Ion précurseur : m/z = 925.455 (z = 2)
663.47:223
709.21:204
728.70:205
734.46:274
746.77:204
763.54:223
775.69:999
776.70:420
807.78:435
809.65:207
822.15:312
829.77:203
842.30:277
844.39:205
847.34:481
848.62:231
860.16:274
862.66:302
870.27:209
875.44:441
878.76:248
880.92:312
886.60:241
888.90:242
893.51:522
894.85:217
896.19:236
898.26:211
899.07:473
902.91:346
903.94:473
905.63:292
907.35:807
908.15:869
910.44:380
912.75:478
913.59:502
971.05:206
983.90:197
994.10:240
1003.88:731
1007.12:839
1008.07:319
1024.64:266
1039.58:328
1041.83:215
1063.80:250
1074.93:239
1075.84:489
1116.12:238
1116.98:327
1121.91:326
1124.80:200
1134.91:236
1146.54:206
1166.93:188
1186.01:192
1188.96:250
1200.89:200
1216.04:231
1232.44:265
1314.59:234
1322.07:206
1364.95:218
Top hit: [Acetyl]-M[Oxidation]EADSAAIDIPFLVSGR, high
Modified residues: acetylation on the N-terminus and oxidation on M1 | Theoretical neutral mass: 1848.8928 Da | Share of listed intensity explained: 18% | Bonds covered: 5 of 16 | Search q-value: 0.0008 | Observed mass: 1848.895 Da
Matched peaks:
| m/z | ion |
|---|---|
| 775.69 | y7 |
| 888.90 | y8 |
| 1003.88 | y9 |
| 1116.98 | y10 |
| 663.47 | b6 |
| 734.46 | b7 |
| 1075.84 | b10 |
| 776.70 | y7 iso1 |

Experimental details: The biological material was derived from Selaginella moellendorffii. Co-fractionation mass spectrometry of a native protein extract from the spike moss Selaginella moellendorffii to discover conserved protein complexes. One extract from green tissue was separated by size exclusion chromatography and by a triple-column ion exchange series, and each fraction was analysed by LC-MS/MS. Sample conditions: run type: fraction series; material: green tissue; extract: native protein extract, size exclusion chromatography; fraction: SEC fraction 04. The proteins underwent trypsin digestion. Data were collected on Orbitrap Fusion Lumos. The fragment scans are low resolution (about ±0.5 m/z).